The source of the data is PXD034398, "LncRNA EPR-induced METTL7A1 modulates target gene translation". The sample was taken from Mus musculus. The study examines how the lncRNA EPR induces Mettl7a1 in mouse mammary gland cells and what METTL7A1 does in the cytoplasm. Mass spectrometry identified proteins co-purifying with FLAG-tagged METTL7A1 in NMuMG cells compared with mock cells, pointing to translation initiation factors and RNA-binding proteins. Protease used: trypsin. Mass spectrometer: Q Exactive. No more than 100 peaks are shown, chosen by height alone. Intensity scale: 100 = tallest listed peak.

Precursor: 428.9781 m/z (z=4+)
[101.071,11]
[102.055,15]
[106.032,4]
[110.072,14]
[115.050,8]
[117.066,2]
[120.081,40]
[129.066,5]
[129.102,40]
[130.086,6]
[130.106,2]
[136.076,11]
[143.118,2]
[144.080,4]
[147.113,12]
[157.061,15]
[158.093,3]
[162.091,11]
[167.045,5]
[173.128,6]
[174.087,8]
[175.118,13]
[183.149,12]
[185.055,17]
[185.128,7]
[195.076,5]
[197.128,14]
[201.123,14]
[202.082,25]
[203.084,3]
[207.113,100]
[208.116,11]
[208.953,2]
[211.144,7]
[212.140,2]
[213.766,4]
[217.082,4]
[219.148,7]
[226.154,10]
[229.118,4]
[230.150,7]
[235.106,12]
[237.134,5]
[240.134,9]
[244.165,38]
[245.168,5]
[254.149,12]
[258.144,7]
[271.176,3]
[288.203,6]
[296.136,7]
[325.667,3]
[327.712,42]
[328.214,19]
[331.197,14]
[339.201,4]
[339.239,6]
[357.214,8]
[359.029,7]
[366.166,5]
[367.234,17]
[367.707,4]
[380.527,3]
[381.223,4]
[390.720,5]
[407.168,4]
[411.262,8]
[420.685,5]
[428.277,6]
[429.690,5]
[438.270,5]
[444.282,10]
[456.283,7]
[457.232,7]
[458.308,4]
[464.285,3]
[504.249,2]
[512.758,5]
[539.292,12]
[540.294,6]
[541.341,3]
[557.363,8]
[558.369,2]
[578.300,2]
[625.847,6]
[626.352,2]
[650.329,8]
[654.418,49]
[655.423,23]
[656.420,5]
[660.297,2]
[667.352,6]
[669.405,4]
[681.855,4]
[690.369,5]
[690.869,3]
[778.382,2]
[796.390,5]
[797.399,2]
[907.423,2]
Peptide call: SFVEKVVQEQGTHPK
Assignment confidence: 99%
Formula: C76H121N21O24; Calculated monoisotopic mass: 1711.8893 Da; Precursor mass error: -3.5 ppm; Explained intensity: 42%; Bonds covered: 8 of 14; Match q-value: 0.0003; Protein's organism: Mus musculus; Residues the ladder does not order: S1-F2, V3-E4, K5-Q8, G11-T12
Peak assignments:
a2: 207.113
y1-18: 129.102
immonium F: 120.081
y2: 244.165
immonium E: 102.055
immonium H: 110.072
y5: 539.292
y1: 147.113
b2: 235.106
a2 13C: 208.116
immonium Q: 101.071
y2-18: 226.154
y6-17: 650.329
internal-VEK: 357.214
internal-GTH: 296.136
internal-VEKV: 456.283
y1-17: 130.086
y6: 667.352
y5 13C: 540.294
y11^2: 625.847
y7: 796.390
y2 13C: 245.168
y12-17^2: 681.855
y3: 381.223
internal-VEK-18: 339.201
y6-17^2: 325.667
y8-17: 907.423
y1-18 13C: 130.106
y11^2 13C: 626.352
y7 13C: 797.399
y7-18: 778.382